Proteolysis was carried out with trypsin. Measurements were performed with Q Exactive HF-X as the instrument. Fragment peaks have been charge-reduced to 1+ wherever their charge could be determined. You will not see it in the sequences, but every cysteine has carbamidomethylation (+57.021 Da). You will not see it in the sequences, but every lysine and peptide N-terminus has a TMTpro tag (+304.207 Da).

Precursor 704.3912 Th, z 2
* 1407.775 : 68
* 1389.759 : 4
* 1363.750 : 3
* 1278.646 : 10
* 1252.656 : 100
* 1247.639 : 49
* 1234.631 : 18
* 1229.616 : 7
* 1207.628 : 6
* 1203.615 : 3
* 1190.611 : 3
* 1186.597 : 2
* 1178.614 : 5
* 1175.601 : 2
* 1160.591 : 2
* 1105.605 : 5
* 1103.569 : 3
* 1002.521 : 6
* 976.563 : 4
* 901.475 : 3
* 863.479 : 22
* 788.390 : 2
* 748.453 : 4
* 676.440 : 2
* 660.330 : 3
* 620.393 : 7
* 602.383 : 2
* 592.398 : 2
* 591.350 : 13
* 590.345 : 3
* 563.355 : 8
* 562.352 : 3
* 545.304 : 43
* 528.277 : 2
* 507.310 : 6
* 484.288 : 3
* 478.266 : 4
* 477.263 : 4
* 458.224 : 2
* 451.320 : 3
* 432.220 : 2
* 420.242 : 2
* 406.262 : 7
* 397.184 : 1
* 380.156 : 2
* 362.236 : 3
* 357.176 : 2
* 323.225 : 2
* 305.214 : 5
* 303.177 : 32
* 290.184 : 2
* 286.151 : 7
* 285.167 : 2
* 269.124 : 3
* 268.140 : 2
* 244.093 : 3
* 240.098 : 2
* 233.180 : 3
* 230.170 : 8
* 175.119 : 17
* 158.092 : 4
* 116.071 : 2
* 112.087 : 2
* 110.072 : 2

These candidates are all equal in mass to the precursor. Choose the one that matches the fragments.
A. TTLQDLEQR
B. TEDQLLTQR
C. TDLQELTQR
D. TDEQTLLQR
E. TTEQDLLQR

It's A: TTLQDLEQR. Matched fragment ions of the b and y series: 15 for A, 5 for B, 5 for C, 5 for D and 7 for E.

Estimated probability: 0.99
Annotated peaks: y1 +R (175.119); y2 +Q (303.177); y3 +E (432.220); y4 +L (545.304); y5 +D (660.330); y6 +Q (788.390); y7 +L (901.475); y8 +T (1002.521); b1 +T (406.262); b2 +T (507.310); b3 +L (620.393); b4 +Q (748.453); b5 +D (863.479); b6 +L (976.563); b7 +E (1105.605); y1-NH3 (158.092); y2-H2O (285.167); y2-NH3 (286.151); y4-NH3 (528.277); b3-H2O (602.383); a3 (592.398); parent (1407.775); internal-LQD (357.176); internal-TLQD (458.224); immonium R-NH3 (112.087); cleaved tag (305.214)